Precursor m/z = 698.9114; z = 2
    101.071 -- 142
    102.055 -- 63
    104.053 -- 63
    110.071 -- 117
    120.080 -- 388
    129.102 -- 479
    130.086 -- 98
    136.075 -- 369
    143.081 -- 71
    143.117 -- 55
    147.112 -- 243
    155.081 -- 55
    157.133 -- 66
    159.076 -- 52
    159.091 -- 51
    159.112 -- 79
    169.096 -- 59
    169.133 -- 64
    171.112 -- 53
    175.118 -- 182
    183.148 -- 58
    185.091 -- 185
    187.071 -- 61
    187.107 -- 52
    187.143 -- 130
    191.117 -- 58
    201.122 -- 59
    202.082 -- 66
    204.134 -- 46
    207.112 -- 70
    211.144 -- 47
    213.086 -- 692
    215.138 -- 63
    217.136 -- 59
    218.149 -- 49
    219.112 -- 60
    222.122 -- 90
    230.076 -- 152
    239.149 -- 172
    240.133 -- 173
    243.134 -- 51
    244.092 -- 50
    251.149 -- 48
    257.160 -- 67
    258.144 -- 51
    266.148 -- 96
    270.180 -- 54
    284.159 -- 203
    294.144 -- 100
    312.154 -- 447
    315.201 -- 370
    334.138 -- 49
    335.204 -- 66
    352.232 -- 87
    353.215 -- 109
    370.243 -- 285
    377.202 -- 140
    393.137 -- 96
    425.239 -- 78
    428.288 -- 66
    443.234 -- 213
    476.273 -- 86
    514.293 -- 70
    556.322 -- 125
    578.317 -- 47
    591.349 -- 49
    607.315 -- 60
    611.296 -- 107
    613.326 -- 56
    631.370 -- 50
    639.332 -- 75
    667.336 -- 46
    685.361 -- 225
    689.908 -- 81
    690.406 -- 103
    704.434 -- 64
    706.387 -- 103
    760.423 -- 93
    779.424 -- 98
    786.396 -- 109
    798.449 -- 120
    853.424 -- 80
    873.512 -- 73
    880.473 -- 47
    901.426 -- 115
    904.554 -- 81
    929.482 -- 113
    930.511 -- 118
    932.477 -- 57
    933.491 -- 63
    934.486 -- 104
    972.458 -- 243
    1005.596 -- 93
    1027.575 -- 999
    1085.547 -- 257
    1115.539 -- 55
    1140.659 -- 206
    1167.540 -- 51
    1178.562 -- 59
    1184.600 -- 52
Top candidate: QKLPGLEIETLR
Match probability: 99%
PTMs: none; Calculated monoisotopic mass: 1395.8086 Da; Precursor mass error: -0.2 ppm; Cleavages seen: 7 of 11; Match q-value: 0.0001; Organism: Vibrio cholerae; Neutral mass: 1395.808 Da; Order not shown by the fragments: Q1-K2, I8-L11
What each peak is:
- a1, 101.071
- E immonium, 102.055
- y1, 175.118
- b2-H2O, 239.149
- b2-NH3, 240.133
- b2, 257.160
- b3-H2O, 352.232
- b3-NH3, 353.215
- b3, 370.243
- y9(2+), 514.293
- y5, 631.370
- int PGLEIE, 639.332
- p-H2O(2+), 689.908
- p-NH3(2+), 690.406
- y6, 760.423
- y7, 873.512
- y8, 930.511
- y9, 1027.575
- y10, 1140.659

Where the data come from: The sample was obtained from Vibrio cholerae O1 biovar El Tor str. N16961. Sample conditions: material: cell lysate immunoprecipitate; genotype: wild type with SPA-tagged vcdP over-expression plasmid; treatment: anti-FLAG pull-down; medium: LB; time: mid-log phase. Protease: trypsin. Fragmentation: HCD; instrument: Q Exactive Plus.